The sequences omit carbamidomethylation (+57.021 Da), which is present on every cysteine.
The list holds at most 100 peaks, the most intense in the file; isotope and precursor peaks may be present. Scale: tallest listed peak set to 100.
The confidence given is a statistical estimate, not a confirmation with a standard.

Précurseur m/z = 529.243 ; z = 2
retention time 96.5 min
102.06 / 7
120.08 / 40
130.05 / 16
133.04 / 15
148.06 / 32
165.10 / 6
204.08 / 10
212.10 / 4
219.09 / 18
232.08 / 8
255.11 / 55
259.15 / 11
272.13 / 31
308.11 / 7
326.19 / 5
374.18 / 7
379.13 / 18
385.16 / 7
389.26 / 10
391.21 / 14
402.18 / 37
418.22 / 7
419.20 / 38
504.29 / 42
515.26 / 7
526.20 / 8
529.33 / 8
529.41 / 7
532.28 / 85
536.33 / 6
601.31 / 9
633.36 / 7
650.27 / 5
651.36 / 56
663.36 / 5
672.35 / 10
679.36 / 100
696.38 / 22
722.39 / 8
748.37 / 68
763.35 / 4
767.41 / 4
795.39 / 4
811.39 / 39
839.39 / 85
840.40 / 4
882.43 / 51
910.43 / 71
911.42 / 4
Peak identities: 532.28: y5, 679.36: y6, 839.39: y7, 910.43: y8, 219.09: b2, 379.13: b3, 526.20: b4, 767.41: b6, 130.05: y1-NH3, 515.26: y5-NH3, 120.08: a1, 840.40: y7+i
Peptide call: M(ox)ACM(ox)KLGSK
Posterior probability: 90%
Modified residues: oxidation on M1 and oxidation on M4
Elemental formula: C41H76N12O14S3
Theoretical neutral mass: 1056.4766 Da
Share of listed intensity explained: 41%
Precursor neutral mass: 1056.471 Da

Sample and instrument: The biological material was derived from Arabidopsis thaliana. The protein sample was treated with trypsin for digestion. The experiment used TripleTOF 5600 as its mass spectrometer. Expect fragment mass errors of up to 0.5 m/z.